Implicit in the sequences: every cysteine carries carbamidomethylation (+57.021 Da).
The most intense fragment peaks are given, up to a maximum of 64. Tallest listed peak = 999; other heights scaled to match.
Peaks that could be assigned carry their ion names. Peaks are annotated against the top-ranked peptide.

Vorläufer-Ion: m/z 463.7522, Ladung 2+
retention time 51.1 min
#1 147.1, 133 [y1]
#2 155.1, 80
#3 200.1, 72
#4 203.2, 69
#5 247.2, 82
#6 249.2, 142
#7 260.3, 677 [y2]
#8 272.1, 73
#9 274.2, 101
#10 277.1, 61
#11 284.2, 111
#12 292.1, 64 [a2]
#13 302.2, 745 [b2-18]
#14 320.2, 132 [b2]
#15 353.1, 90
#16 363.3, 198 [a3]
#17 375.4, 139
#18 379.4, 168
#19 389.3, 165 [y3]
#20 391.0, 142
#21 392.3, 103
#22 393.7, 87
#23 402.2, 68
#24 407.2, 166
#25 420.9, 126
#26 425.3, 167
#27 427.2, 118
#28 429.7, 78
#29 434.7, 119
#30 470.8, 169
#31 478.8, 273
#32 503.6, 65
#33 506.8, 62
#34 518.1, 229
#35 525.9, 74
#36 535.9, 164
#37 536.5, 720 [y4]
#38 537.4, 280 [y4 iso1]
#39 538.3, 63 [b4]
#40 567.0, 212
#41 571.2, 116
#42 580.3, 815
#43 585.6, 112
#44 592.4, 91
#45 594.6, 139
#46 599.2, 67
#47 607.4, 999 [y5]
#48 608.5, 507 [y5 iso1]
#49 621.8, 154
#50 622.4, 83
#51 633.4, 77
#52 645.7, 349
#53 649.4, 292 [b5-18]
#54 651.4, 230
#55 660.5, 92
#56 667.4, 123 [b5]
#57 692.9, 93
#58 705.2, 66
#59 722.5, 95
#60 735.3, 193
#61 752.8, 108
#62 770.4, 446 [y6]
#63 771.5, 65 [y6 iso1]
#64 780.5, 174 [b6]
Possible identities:
1. (+27.99)-KYAFELK 90%
Modified residues: formylation on the N-terminus
Molecular formula: C45H67N9O12
Calculated mass: 925.4909 Da
Matched intensity: 47%
Bonds covered: 6 of 6
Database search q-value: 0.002
Residues the ladder does not order: none

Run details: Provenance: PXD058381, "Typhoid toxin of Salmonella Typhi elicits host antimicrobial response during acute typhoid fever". This one is from Homo sapiens. Protease: trypsin. Mass spectrometer LTQ Orbitrap Elite, fragmentation CID. Fragment tolerance: 0.5 m/z.